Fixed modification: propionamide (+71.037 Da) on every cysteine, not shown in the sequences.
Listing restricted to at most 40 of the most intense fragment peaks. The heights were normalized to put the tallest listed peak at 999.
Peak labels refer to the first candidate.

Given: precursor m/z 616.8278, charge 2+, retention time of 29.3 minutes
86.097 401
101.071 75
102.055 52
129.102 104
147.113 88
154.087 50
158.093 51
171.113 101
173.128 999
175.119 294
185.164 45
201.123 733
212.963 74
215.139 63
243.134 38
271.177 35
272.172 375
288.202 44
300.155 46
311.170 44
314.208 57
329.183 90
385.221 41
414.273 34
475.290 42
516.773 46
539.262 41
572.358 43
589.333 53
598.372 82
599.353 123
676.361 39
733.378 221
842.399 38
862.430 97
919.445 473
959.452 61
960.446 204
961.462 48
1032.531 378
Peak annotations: 86.097 [immonium L/I], 102.055 [immonium E], 129.102 [y1-H2O], 147.113 [y1], 171.113 [LG internal], 173.128 [a2], 201.123 [b2], 300.155 [LGE internal], 314.208 [b3], 329.183 [SGAI internal], 475.290 [y5], 516.773 [y11^2], 589.333 [y6], 676.361 [y7], 733.378 [y8], 862.430 [y9], 919.445 [y10], 1032.531 [y11]
Candidate sequences:
1. TVLGEGSNSGAIK (99%)
Mods: none
Molecular formula: C51H89N15O20
Precursor error: +0.2 ppm
Share of listed intensity explained: 68%
Bond coverage: 8 of 12
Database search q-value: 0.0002
Protein match: Low-density lipoprotein receptor-related protein 2 (LRP2, F1N6H1)
Observed mass: 1231.641 Da

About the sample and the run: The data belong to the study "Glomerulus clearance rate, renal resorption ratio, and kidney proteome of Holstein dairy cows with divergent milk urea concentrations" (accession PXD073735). Source organism: Bos taurus. The sample: strain: German Holstein; material: kidney cortex and medulla; medium: total mixed ration, 15% crude protein. Protease for the digest: trypsin. MS instrument: Q Exactive HF.